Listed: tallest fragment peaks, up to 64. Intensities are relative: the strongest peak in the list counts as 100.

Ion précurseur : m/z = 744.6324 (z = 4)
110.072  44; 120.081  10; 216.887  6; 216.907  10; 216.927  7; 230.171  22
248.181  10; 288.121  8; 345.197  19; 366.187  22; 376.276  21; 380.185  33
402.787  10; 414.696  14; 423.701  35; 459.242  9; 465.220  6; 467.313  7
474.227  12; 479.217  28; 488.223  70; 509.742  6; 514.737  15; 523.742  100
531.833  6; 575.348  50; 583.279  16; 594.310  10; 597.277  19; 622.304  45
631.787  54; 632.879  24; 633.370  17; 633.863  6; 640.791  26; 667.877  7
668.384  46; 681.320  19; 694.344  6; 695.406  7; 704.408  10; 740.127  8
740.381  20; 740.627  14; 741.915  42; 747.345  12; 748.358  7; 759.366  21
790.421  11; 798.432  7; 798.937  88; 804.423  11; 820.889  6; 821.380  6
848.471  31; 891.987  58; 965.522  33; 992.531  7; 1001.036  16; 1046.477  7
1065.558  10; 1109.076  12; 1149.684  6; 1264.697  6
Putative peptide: [TMT6plex]-N[Deamidated]NYHSEAFSVNFADSEEAK[TMT6plex]K[TMT6plex] [95%]
Molecular formula: C123[13C]12H202N29[15N]3O43; Theoretical neutral mass: 2974.4917 Da; Error: +2.9 ppm; Explained intensity: 84%; Cleavages seen: 17 of 19; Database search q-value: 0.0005
What each peak is:
110.07: immonium H
120.08: immonium F
230.17: intact tag
288.12: int. SEA
345.20: b1
376.28: y1
380.19: b4(2+)
402.79: y3(2+)
414.70: b5-H2O(2+)
423.70: b5(2+)
459.24: b2
467.31: y4(2+)
479.22: b6-H2O(2+)
488.22: b6(2+)
514.74: b7-H2O(2+)
523.74: b7(2+)
531.83: y5(2+)
575.35: y6(2+)
594.31: a3
597.28: b8(2+)
622.30: b3
631.79: b9-H2O(2+)
640.79: b9(2+)
668.38: y8(2+)
681.32: b10-H2O(2+)
740.13: p-H2O(4+)
740.38: p-NH3(4+)
740.63: p-NH3(4+) M+1
741.92: y9(2+)
747.35: b11(2+)
759.37: b4
790.42: y10-NH3(2+)
798.94: y10(2+)
820.89: b12(2+)
848.47: y11(2+)
891.99: y12(2+)
965.52: y13(2+)
992.53: y14-NH3(2+)
1001.04: y14(2+)
1046.48: b7
1065.56: y15(2+)
1109.08: y16(2+)
1149.68: y6

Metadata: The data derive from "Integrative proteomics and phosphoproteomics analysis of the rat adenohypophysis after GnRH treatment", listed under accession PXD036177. Derived from Rattus norvegicus. The sample: material: adenohypophysis; multiplexed conditions: negative control and GnRH (gonadorelin) treated. Proteolysis was carried out with trypsin. The fragmentation method was HCD, and the measurements were made on Q Exactive HF.